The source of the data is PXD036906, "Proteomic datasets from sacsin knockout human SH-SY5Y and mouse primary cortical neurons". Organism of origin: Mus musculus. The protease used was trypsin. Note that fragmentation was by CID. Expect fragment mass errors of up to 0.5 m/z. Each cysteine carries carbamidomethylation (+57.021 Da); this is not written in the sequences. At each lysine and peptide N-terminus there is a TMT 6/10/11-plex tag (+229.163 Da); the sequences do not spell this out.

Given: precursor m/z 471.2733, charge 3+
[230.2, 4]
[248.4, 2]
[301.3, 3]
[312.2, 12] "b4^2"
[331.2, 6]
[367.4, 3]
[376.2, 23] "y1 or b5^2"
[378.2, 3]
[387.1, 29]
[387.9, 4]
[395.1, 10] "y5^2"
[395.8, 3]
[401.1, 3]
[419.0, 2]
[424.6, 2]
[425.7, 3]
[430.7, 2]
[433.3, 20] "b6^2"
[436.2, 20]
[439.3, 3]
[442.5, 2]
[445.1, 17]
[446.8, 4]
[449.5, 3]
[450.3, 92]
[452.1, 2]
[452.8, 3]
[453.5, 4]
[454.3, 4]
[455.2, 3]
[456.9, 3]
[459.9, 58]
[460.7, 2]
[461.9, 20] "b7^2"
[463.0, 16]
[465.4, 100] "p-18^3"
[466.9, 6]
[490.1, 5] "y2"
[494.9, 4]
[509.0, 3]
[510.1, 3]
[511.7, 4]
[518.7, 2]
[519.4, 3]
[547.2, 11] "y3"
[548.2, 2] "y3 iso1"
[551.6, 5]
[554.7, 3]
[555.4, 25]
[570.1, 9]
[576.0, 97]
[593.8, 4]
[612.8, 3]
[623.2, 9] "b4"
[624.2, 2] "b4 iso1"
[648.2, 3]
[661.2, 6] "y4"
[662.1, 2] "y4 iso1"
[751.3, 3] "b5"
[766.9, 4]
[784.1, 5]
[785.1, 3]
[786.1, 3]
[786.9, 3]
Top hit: APPQQNGNK (99%)
Modifications: only the fixed ones
Chemical formula: C55[13C]8H104N16[15N]2O18
Theoretical neutral mass: 1410.7985 Da
Backbone bonds with an ion: 4 of 8
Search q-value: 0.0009
Measured neutral mass: 1410.798 Da